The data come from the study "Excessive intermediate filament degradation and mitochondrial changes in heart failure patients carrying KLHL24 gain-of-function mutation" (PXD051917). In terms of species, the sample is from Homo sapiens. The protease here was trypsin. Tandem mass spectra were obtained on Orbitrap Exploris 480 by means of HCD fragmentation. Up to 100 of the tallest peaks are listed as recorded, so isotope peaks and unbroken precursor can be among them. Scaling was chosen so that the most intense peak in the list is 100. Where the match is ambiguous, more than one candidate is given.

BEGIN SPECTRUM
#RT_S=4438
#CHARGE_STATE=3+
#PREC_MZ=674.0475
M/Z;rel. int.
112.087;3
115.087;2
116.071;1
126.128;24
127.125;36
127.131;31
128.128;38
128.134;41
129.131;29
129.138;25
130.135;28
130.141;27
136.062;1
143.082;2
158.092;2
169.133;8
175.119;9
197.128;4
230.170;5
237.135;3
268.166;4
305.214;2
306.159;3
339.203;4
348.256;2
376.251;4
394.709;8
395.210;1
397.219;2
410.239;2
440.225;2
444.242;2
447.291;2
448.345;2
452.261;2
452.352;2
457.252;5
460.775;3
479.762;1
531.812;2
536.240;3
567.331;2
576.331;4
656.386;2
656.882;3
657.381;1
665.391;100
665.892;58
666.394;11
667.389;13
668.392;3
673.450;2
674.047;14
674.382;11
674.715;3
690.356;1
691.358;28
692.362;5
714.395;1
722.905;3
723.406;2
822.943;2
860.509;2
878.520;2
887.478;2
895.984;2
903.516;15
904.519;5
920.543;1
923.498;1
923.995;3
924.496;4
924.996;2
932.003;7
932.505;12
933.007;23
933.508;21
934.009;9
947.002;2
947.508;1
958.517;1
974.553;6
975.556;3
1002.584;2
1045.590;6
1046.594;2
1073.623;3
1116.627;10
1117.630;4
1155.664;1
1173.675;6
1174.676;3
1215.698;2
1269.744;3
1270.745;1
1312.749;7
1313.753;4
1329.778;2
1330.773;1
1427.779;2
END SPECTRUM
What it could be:
1. (+304.21)-AAEDPVAAAPRPLPAGGR (confident, 99%)
PTMs: a TMTpro tag on the N-terminus
Formula: C82[13C]7H147N25[15N]2O26
Theoretical neutral mass: 2019.1186 Da
Share of listed intensity explained: 82%
Bond coverage: 10 of 17
Precursor neutral mass: 2019.121 Da
Order not fixed by the main ion series: P5-V6, P10-R11, P12-L13, P14-G17
Fragment matches: 112.087 R-NH3 immonium, 115.087 AA-CO internal, 126.128 tag reporter, 127.125 tag reporter, 127.131 tag reporter, 128.128 tag reporter, 128.134 tag reporter, 129.131 tag reporter, 129.138 tag reporter, 130.135 tag reporter, 130.141 tag reporter, 143.082 AA internal, 158.092 y1-NH3+, 169.133 PV-CO internal, 175.119 y1+, 197.128 PV internal, 268.166 PVA internal, 305.214 tag ion, 339.203 PVAA internal, 348.256 a1+, 376.251 b1+, 410.239 PVAAA internal, 440.225 y5-NH3+, 447.291 b2+, 452.261 y9-NH3++, 457.252 y5+, 460.775 y9++, 531.812 y11++, 567.331 y12++, 576.331 b3+, 656.882 y14-NH3++, 657.381 y14-NH3++ isotope, 665.391 y14++, 665.892 y14++ isotope, 666.394 y14++ 2nd isotope, 667.389 y7+, 668.392 y7+ isotope, 674.047 precursor+++, 674.382 precursor+++ isotope, 674.715 precursor+++ 2nd isotope, 691.358 b4+, 692.362 b4+ isotope, 714.395 y15-NH3++, 722.905 y15++, 723.406 y15++ isotope, 822.943 y17++, 887.478 b6+, 903.516 y9-NH3+, 904.519 y9-NH3+ isotope, 920.543 y9+, 958.517 b7+, 974.553 y10-NH3+, 975.556 y10-NH3+ isotope, 1045.590 y11-NH3+, 1046.594 y11-NH3+ isotope, 1116.627 y12-NH3+, 1117.630 y12-NH3+ isotope, 1215.698 y13-NH3+, 1312.749 y14-NH3+, 1313.753 y14-NH3+ isotope, 1329.778 y14+, 1330.773 y14+ isotope, 1427.779 y15-NH3+